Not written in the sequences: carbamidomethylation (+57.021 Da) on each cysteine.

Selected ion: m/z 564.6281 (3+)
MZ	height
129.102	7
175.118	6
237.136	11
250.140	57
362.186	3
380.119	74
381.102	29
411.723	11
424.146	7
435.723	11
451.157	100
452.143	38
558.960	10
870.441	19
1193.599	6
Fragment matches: {"175.118": "y1", "250.140": "b4(2+)", "362.186": "b6(2+)", "411.723": "b7(2+)", "435.723": "y7(2+)", "870.441": "y7", "1193.599": "y10"}
Interpretation: RRADHSVPQDQINR - high
Molecular formula: C68H114N28O23; Mass error: +0.8 ppm; Protein: Siroheme synthase (cysG, Q88FT3); Protein positions: 271-284; Order not fixed by the main ion series: R1-D4, H5-S6, P8-N13

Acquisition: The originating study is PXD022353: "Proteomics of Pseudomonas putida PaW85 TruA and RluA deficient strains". The sample was sourced from Pseudomonas putida KT2440. Recorded for this sample: strain: PaW85 (KT2440 isogenic); material: whole cells; genotype: wild type; medium: M9 glucose + casamino acids; time: mid-log phase. Protease used: trypsin. Data acquired on LTQ Orbitrap XL.